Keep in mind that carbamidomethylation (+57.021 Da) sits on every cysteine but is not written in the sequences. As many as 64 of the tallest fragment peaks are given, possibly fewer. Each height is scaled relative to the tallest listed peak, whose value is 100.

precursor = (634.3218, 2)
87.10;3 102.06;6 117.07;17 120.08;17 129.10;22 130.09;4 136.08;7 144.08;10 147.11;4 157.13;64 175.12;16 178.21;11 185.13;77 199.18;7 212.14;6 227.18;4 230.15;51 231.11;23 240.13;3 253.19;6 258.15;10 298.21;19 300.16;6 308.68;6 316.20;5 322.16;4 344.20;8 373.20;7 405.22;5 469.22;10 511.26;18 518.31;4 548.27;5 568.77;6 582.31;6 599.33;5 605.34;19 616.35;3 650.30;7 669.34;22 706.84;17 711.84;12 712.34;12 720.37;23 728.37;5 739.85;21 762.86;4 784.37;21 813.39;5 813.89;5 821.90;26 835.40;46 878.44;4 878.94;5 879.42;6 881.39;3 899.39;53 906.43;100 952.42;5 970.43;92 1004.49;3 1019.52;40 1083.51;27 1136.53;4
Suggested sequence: ALIADDSLFM(+15.99)R (99%)
Mods: oxidation on M10; Molecular formula: C55H90N14O18S; Cleavages seen: 9 of 10; Residues whose order the peaks leave open: A1-L2
Peak identities:
87.10;3(?) 102.06;6(?) 117.07;17(?) 120.08;17(F immonium) 129.10;22(?) 130.09;4(?) 136.08;7(?) 144.08;10(?) 147.11;4(?) 157.13;64(a2) 175.12;16(y1) 178.21;11(?) 185.13;77(b2) 199.18;7(LI-CO internal) 212.14;6(?) 227.18;4(LI internal) 230.15;51(?) 231.11;23(?) 240.13;3(?) 253.19;6(?) 258.15;10(?) 298.21;19(b3) 300.16;6(IAD internal) 308.68;6(?) 316.20;5(?) 322.16;4(y2) 344.20;8(?) 373.20;7(?) 405.22;5(y3-CH4SO) 469.22;10(y3) 511.26;18(?) 518.31;4(y4-CH4SO) 548.27;5(?) 568.77;6(?) 582.31;6(y4) 599.33;5(?) 605.34;19(y5-CH4SO) 616.35;3(?) 650.30;7(?) 669.34;22(y5) 706.84;17(?) 711.84;12(?) 712.34;12(?) 720.37;23(y6-CH4SO) 728.37;5(?) 739.85;21(?) 762.86;4(?) 784.37;21(y6) 813.39;5(?) 813.89;5(?) 821.90;26(?) 835.40;46(y7-CH4SO) 878.44;4(?) 878.94;5(?) 879.42;6(?) 881.39;3(y7-H2O) 899.39;53(y7) 906.43;100(y8-CH4SO) 952.42;5(y8-H2O) 970.43;92(y8) 1004.49;3(?) 1019.52;40(y9-CH4SO) 1083.51;27(y9) 1136.53;4(?)

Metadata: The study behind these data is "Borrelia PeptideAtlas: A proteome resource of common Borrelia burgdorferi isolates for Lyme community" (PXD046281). Biological source: Borreliella burgdorferi. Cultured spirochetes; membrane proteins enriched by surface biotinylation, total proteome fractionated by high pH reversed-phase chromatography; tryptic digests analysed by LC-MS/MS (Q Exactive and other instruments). Experimental condition: run type: fraction series; strain: B31-5A4; extract: total proteome, high pH reversed-phase fractionation; fraction: fraction 2.